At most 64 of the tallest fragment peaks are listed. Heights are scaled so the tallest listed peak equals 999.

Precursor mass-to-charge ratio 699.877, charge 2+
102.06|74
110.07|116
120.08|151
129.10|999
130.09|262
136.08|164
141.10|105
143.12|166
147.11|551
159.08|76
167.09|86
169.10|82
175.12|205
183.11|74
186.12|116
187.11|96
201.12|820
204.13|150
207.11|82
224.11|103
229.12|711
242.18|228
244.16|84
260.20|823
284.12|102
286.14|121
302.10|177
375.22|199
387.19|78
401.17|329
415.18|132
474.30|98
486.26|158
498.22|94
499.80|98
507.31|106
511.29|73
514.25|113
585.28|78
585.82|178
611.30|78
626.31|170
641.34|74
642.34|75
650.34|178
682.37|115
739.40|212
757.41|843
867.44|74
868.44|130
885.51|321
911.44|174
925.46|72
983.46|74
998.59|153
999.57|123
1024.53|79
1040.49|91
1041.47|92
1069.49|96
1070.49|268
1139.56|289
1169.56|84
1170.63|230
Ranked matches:
- VEGDLKGPEVDLK - 0.50
- VEGDLKGPEVDIK - 0.50
Leucine and isoleucine cannot be told apart here.
Interpreted peaks, assuming the first:
mz,ion
102.06,imm E
129.10,y1-H2O
130.09,y1-NH3
147.11,y1
186.12,int. KG
201.12,a2
229.12,b2
242.18,y2-H2O
260.20,y2
284.12,int. GPE
286.14,b3
302.10,int. EGD
375.22,y3
401.17,b4
415.18,int. EGDL
474.30,y4
486.26,a5
499.80,y9²⁺
514.25,b5
585.82,y11²⁺
641.34,y12-H2O²⁺
642.34,b6
650.34,y12²⁺
682.37,y6-H2O
739.40,y7-H2O
757.41,y7
885.51,y8
925.46,b9
998.59,y9
1024.53,b10
1139.56,b11
1170.63,y11

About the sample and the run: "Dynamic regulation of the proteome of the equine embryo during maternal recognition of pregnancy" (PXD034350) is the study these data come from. Species sampled: Equus caballus. The sample: material: embryo (conceptus). The enzyme used for digestion was trypsin. Instrument: Q Exactive HF, HCD.